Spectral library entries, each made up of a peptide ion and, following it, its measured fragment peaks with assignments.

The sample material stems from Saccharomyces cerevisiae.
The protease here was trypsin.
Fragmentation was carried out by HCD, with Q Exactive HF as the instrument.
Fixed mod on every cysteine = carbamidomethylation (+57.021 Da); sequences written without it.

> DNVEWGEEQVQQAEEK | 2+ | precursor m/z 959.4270
230.077: I = 100 "b2"
112.051: I = 53
1274.586: I = 50 "y11"
136.062: I = 49
329.145: I = 46 "b3"
458.186: I = 27 "b4"
732.352: I = 24 "y6"
1460.668: I = 19 "y12"
476.235: I = 19 "y4"
1088.522: I = 18 "y9"
831.420: I = 16 "y7"
604.295: I = 15 "y5"
159.092: I = 14 "imm W"
301.151: I = 14 "a3"
284.124: I = 13
229.119: I = 13 "internal-VE"
715.327: I = 12 "y6-NH3"
276.156: I = 12 "y2"
147.113: I = 12 "y1"
129.102: I = 11 "y1-H2O"
306.048: I = 11
441.158: I = 10 "b4-NH3"
1217.560: I = 10 "y10"
387.189: I = 10 "y3-H2O"
644.268: I = 10 "b5"
587.268: I = 10 "y5-NH3"
258.145: I = 9 "y2-H2O"
941.474: I = 8 "y8-H2O"
848.414: I = 8
405.199: I = 7 "y3"
258.109: I = 7 "internal-EQ"
942.465: I = 7
1589.695: I = 7 "y13"
130.086: I = 6 "y1-NH3"
311.137: I = 6 "b3-H2O"
110.072: I = 6
430.188: I = 6
187.071: I = 6 "internal-GE"
312.120: I = 6 "b3-NH3"
202.082: I = 6 "a2"
586.277: I = 6
714.345: I = 6 "y6-H2O"
212.067: I = 6 "b2-H2O"
201.123: I = 6 "internal-VE-CO"
226.083: I = 6
274.092: I = 6
403.054: I = 5
307.033: I = 5
348.071: I = 5
726.109: I = 5
213.051: I = 5 "b2-NH3"
440.169: I = 5
136.075: I = 5
373.148: I = 5 "internal-EWG"
316.129: I = 5 "internal-EW"
101.071: I = 5 "imm Q"
330.059: I = 5
298.120: I = 5 "internal-EW-H2O"
502.190: I = 5 "internal-EWGE"
213.087: I = 5
175.119: I = 5
421.064: I = 4
654.099: I = 4
200.103: I = 4 "internal-QA"
Probability: 0.99